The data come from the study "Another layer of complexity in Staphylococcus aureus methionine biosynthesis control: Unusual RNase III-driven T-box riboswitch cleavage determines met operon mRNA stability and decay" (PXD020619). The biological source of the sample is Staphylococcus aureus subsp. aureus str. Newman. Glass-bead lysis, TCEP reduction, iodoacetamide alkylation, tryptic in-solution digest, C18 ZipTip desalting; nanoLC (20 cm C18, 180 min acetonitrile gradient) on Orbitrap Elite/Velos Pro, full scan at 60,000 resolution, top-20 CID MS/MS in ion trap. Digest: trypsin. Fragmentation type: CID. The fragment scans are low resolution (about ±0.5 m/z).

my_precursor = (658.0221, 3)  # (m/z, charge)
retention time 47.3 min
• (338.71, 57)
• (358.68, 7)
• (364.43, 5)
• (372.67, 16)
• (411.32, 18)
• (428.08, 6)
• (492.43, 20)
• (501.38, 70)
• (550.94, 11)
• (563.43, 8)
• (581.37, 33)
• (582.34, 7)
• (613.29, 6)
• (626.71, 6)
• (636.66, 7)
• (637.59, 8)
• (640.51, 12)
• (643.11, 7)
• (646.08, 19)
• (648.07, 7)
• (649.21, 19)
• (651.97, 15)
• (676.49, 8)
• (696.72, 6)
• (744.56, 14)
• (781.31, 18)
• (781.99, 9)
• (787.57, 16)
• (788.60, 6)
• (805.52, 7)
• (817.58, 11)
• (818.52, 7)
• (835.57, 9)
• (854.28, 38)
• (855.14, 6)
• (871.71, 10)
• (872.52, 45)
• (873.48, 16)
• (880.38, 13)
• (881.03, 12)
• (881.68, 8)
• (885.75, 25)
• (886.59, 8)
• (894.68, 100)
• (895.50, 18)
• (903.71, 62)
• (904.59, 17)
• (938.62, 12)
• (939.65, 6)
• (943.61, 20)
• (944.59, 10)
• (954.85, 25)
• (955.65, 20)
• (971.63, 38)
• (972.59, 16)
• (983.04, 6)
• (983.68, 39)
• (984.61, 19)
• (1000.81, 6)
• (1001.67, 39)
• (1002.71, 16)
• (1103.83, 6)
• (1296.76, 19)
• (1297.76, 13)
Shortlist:
  R(+10.01)VGGSNYQVPVEVR(+10.01)PER(+10.01), probability 0.99
PTMs: a heavy SILAC label on R1, a heavy SILAC label on R14 and a heavy SILAC label on R17 | Elemental formula: C65[13C]18H136N16[15N]12O26 | Theoretical neutral mass: 1971.0429 Da | Error: +0.8 ppm | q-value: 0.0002 | Protein's organism: Staphylococcus aureus
Labelled peaks:
411.32	y3
676.49	y5
338.71	y5^2+
805.52	y6
904.59	y7
1001.67	y8
501.38	y8^2+
696.72	y11^2+
854.28	y15^2+
903.71	y16^2+
581.37	b6
872.52	b8
971.63	b9
1296.76	b12
649.21	b12^2+
894.68	b16^2+
787.57	y6-H2O
492.43	y8-H2O^2+
563.43	b6-H2O
885.75	b16-H2O^2+
550.94	y9^2+ or y14^3+
744.56	b7 or y12-H2O^2+
582.34	b6 iso1
788.60	y6-H2O iso1
873.48	b8 iso1
972.59	b9 iso1
1002.71	y8 iso1
1297.76	b12 iso1